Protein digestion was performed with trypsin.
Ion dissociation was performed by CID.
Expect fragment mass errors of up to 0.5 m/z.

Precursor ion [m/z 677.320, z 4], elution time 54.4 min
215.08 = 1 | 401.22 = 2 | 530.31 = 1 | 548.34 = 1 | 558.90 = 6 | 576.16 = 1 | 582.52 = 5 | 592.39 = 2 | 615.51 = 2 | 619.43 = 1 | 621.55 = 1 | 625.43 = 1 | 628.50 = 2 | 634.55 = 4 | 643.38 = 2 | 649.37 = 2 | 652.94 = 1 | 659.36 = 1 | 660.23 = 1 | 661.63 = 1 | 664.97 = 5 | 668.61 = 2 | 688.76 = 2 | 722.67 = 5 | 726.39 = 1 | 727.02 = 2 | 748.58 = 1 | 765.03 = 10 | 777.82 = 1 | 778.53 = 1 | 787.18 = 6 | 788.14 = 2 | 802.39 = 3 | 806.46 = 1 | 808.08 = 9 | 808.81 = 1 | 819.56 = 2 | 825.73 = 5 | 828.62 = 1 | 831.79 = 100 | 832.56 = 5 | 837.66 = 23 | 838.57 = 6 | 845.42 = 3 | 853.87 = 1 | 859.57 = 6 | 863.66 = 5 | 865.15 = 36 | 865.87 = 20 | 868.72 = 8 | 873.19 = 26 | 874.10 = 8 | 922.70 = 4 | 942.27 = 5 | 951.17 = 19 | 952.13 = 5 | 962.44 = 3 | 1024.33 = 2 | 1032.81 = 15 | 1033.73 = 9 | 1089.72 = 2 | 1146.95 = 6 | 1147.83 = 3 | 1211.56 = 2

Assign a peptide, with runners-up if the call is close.
ITAEDIYGVATEDSYSKEDASGKEK (0.99)

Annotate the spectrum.
* 664.97 = y12 2+
* 722.67 = y13 2+
* 787.18 = y14 2+
* 837.66 = y15 2+
* 873.19 = y16 2+
* 582.52 = y16 3+
* 951.17 = y18 2+
* 634.55 = y18 3+
* 1032.81 = y19 2+
* 1146.95 = y21 2+
* 765.03 = y21 3+
* 808.08 = y22 3+
* 831.79 = y23 3+
* 865.15 = y24 3+
* 643.38 = b6
* 942.27 = y18-H2O 2+

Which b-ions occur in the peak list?
b6.

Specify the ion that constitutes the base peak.
m/z 831.79, ion y23 3+, the last 23 residues (AEDIYGVATEDSYSKEDASGKEK), charge 3+.

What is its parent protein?
Ig-like domain (Group 3) (SAMN02745229_03264, A0A1M6C3D4, Butyrivibrio fibrisolvens), residues 255 to 279.